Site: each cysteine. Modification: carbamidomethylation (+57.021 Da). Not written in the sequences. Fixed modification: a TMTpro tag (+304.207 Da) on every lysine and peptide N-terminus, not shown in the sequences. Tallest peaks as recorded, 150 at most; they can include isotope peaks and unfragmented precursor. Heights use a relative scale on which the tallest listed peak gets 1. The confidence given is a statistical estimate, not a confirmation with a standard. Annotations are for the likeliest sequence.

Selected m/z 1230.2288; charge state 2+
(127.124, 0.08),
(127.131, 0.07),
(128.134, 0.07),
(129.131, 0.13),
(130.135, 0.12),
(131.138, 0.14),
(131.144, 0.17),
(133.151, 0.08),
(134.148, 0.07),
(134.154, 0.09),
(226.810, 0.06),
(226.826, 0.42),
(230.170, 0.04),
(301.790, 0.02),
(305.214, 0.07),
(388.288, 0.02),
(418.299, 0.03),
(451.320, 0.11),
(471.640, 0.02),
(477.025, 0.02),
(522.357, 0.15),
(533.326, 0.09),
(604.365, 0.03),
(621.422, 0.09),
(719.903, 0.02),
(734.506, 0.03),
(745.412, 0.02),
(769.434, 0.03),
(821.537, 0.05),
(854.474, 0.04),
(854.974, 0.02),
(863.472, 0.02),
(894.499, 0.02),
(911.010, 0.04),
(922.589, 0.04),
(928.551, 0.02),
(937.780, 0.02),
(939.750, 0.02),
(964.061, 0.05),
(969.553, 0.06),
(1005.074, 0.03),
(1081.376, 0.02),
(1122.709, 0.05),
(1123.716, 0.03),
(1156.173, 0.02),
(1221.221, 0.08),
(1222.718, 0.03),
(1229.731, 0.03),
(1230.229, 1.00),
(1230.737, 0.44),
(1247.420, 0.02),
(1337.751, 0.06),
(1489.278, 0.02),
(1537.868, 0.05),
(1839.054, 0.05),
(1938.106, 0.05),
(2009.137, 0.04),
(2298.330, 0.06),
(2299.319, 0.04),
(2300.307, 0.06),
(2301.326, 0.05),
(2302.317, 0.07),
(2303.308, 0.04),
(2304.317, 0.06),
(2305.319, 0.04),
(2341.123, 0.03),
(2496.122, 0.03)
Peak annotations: y1 +K 451.32, y2 +A 522.36, y3 +V 621.42, y4 +I 734.51, y5 +S 821.54, y6 +T 922.59, y8 +TV 1122.71, y12²⁺ 928.55, y13²⁺ +A 964.06, b1 +L 418.30, b2 +D 533.33, b3 +A 604.37, b6 +GEK 1222.72, b7 +D 1337.75, b8²⁺ +T 719.90, b9 +V 1537.87, b9²⁺ 769.43, b11²⁺ +TS 863.47, b12 +I 1839.05, b13 +V 1938.11, b13²⁺ 969.55, b14 +A 2009.14, b14²⁺ 1005.07, b11-H2O²⁺ 854.47, b12-H2O²⁺ 911.01, parent-H2O²⁺ 1221.22, parent²⁺ 1230.23, whole tag 305.21, reporter 127.12, reporter 127.13, reporter 128.13, reporter 129.13, reporter 130.14, reporter 131.14, reporter 131.14, reporter 133.15, reporter 134.15, reporter 134.15, b11-H2O²⁺ isotope 854.97, y8 isotope 1123.72, parent²⁺ isotope 1230.74
Putative peptide: LDAGEKDTVTSIVAK
Confidence: confident, 99%
Modified residues: only the fixed ones | Formula: C90[13C]21H190N20[15N]6O34 | Error: -1.4 ppm | Explained intensity: 76% | Protein match: Porin (Bd0459, Q6MQK7) | Position in protein: 248-262 | Protein's organism: Bdellovibrio bacteriovorus | Precursor neutral mass: 2458.443 Da | Residues whose order the peaks leave open: G4-K6

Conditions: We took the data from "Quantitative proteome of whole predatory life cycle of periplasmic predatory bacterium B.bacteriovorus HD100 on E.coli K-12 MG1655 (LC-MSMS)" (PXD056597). Derived from Bdellovibrio bacteriovorus HD100. Sample conditions: strain: HD100 and K-12 MG1655; material: cell pellet; genotype: wild type; medium: Ca/HEPES buffer. The digestion used trypsin. Measurements were performed with Orbitrap Fusion Lumos as the instrument.